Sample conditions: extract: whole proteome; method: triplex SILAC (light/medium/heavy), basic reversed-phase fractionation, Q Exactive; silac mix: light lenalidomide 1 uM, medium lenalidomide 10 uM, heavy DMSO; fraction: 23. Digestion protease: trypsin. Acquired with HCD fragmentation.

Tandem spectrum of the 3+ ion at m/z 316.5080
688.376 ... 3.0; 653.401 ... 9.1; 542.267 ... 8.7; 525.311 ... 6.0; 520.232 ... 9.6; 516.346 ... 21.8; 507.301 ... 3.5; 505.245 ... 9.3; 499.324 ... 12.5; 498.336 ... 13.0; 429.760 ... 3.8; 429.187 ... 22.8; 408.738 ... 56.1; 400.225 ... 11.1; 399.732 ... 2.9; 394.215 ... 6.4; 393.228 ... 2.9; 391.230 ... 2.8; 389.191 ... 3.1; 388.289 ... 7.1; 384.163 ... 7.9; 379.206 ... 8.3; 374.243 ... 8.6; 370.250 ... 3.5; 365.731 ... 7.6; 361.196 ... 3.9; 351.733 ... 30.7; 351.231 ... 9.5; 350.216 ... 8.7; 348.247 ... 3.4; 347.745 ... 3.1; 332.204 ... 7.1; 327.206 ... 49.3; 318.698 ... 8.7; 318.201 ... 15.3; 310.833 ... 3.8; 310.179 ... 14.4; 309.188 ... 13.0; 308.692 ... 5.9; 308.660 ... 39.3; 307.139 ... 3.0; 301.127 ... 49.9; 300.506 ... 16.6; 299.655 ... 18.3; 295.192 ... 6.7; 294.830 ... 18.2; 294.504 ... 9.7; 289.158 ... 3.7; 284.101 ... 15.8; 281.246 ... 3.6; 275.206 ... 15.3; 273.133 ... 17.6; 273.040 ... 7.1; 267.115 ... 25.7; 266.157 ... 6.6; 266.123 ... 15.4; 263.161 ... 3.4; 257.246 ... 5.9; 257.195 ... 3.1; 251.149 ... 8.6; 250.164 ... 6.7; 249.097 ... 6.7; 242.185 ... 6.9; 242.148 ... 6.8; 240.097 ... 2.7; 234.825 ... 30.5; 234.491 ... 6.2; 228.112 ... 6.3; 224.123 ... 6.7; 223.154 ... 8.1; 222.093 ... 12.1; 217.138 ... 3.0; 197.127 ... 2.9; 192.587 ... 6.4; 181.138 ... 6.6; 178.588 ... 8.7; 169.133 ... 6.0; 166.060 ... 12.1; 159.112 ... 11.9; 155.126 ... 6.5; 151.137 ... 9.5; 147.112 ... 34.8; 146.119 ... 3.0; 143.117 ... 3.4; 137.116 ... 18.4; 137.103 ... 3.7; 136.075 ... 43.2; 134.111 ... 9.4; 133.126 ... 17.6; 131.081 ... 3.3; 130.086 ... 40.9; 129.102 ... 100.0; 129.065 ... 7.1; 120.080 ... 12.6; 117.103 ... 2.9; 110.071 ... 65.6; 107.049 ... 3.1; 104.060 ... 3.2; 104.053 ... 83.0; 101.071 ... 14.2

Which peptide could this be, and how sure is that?
MYHQLKK (confidence 0.99)

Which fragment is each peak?
101.071 [Imm-Q] | 104.053 [Imm-M] | 110.071 [Imm-H] | 129.102 [y1-H2O] | 130.086 [y1-NH3] | 136.075 [Imm-Y] | 147.112 [y1] | 250.164 [y4-NH3^2] | 257.195 [y2-H2O] | 267.115 [a2] | 275.206 [y2] | 310.833 [parent-NH3^3] | 327.206 [y5^2] | 379.206 [internal HQL] | 388.289 [y3] | 400.225 [y6-NH3^2] | 408.738 [y6^2] | 429.187 [internal YHQ] | 498.336 [y4-H2O] | 499.324 [y4-NH3] | 507.301 [internal HQLK] | 516.346 [y4] | 542.267 [internal YHQL] | 653.401 [y5]